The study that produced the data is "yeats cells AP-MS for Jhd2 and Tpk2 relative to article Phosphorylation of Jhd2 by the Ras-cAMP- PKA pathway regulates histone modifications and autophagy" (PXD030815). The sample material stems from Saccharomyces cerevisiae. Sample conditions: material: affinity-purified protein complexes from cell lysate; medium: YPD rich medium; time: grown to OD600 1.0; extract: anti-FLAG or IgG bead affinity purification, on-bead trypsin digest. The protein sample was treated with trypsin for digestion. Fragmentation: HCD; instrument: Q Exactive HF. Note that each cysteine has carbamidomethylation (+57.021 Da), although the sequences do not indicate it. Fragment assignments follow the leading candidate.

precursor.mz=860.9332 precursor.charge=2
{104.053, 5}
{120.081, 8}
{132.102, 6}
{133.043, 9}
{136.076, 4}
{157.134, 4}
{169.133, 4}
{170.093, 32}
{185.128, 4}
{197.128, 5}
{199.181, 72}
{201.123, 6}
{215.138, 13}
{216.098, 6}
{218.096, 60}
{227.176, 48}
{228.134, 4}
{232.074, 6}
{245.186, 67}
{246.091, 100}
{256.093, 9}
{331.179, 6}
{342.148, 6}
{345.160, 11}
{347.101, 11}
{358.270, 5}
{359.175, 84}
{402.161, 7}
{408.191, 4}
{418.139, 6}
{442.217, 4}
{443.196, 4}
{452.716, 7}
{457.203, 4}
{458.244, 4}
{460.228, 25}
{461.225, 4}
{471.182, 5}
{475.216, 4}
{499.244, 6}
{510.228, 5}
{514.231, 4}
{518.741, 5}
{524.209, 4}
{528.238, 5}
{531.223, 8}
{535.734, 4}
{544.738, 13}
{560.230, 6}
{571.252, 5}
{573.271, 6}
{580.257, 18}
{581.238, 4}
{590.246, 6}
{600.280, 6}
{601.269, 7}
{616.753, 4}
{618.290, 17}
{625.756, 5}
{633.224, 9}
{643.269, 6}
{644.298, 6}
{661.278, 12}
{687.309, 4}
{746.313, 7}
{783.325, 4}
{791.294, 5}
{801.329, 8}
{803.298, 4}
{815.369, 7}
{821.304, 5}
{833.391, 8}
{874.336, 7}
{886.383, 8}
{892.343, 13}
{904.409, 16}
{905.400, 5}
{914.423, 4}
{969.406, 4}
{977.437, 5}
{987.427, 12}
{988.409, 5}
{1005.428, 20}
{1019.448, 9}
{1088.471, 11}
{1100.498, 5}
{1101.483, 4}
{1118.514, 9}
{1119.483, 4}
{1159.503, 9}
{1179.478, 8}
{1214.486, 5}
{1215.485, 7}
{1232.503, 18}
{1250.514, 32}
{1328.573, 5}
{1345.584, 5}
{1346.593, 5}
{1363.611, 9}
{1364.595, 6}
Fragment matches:
132.102  y1
245.186  y2
358.270  y3
246.091  b2
359.175  b3
460.228  b4
618.290  b6
1019.448  b10
1179.478  b11
1250.514  b12
227.176  y2-18
342.148  b3-17
442.217  b4-18
443.196  b4-17
600.280  b6-18
601.269  b6-17
687.309  b7-18
815.369  b8-18
1232.503  b12-18
1345.584  b13-18
218.096  a2
331.179  a3
157.134  AI-28 internal
185.128  AI internal
197.128  IT-18 internal
215.138  IT internal
216.098  SQ internal
232.074  CA internal
345.160  CAI internal
347.101  ADC internal
402.161  SQAD internal
418.139  ADCA internal
458.244  CAIL internal
104.053  imm M
133.043  imm C(cam)
1346.593  b13-18 M+1
Sequence: NMITGTSQADCAILII, 0.99
Mods: only the fixed ones; Monoisotopic mass: 1719.8535 Da; Matched intensity: 55%; Cleavages seen: 10 of 15; Protein's organism: Saccharomyces cerevisiae; Measured neutral mass: 1719.852 Da; Specificity: one end was not made by the enzyme; Residues whose order the peaks leave open: N1-M2, G5-T6, S7-D10